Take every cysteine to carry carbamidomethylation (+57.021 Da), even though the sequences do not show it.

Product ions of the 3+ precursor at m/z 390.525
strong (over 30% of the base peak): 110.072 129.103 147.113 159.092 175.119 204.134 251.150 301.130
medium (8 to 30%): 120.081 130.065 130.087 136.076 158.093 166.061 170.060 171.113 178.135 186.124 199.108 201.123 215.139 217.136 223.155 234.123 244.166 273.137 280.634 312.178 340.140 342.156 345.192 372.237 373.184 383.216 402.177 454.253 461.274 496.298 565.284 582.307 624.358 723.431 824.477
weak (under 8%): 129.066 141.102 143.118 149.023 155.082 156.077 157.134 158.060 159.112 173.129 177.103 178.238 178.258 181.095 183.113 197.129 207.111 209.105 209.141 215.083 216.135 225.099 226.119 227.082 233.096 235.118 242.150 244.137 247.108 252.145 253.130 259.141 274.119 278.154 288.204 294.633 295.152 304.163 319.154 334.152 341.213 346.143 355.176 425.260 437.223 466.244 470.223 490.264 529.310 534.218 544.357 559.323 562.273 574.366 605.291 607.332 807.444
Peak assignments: {"175.119": "y1", "110.072": "imm(H)", "159.092": "imm(W)", "301.130": "b2", "454.253": "y4", "136.076": "imm(Y)", "383.216": "y3", "565.284": "y5-17", "158.093": "y1-17", "312.178": "y2", "273.137": "a2", "402.177": "b3", "582.307": "y5", "437.223": "y4-17", "295.152": "y2-17", "294.633": "b4^2"}
Likeliest peptide: HYTWQAAHR (prob. 99%)
Calculated monoisotopic mass: 1168.5526 Da; Explained intensity: 29%; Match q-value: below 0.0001; Measured neutral mass: 1168.553 Da
Probably mixed in: LHPTVQAHLR, 3+, precursor 391.23. Ions: b2 251.150, y2 288.204, y3 425.260, y4 496.298, y5 624.358, y6 723.431, y7 824.477

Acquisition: Taxon: Moorella thermoacetica ATCC 39073. Sample details: strain: ATCC 39073. Peptides were produced with trypsin as the protease. Instrument: Orbitrap Fusion Lumos, HCD.